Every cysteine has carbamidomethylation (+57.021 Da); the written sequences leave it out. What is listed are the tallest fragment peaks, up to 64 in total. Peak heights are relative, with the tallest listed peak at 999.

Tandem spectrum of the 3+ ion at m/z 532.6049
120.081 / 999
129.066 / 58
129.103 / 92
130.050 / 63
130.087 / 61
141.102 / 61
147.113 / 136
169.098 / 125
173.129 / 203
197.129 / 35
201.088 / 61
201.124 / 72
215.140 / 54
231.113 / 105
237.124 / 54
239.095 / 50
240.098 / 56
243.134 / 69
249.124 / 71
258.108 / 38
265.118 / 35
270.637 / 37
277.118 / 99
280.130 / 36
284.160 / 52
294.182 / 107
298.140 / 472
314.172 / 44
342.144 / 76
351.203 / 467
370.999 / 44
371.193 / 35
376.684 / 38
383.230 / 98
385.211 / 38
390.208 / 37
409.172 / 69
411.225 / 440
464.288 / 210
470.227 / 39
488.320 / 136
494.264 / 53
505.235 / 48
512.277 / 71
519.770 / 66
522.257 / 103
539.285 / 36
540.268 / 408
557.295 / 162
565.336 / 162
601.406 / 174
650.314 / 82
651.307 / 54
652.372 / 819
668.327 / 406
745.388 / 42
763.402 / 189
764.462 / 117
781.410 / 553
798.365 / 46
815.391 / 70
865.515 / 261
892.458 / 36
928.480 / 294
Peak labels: imm(F) 120.081; y(6) 652.372; y(7) 781.410; b(3) 298.140; y(3) 351.203; b(4) 411.225; b(5) 540.268; b(6) 668.327; y(8) 928.480; y(4) 464.288; y(7)-H2O 763.402; y(5) 565.336; y(1) 147.113; b(2) 169.098; y(2) 294.182; b(5)-H2O 522.257; FE internal 277.118; a(4) 383.230; y(1)-H2O 129.103; b(6)-H2O 650.314; FE-CO internal 249.124; b(7) 815.391; EL internal 243.134; y(9)-H2O++ 519.770; y(1)-NH3 130.087; a(2) 141.102; AE internal 201.088; EQ-H2O internal 240.098; TI internal 215.140; b(7)-NH3 798.365; AEL internal 314.172; EQ internal 258.108; b(3)-H2O 280.130; TI-H2O internal 197.129; LEQ internal 371.193
Candidate: PAELEQFESTIGFK
Probability correct: 99%
Modified residues: none | Elemental formula: C73H110N16O24 | Theoretical neutral mass: 1594.7879 Da | Precursor mass error: +3.1 ppm | Cleavages seen: 12 of 13 | Protein match: Band 4.1-like protein 2 (EPB41L2, O43491) | Taxon: Homo sapiens | Observed mass: 1594.793 Da

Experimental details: Sample: Homo sapiens. Digest: trypsin. Fragmentation method: HCD.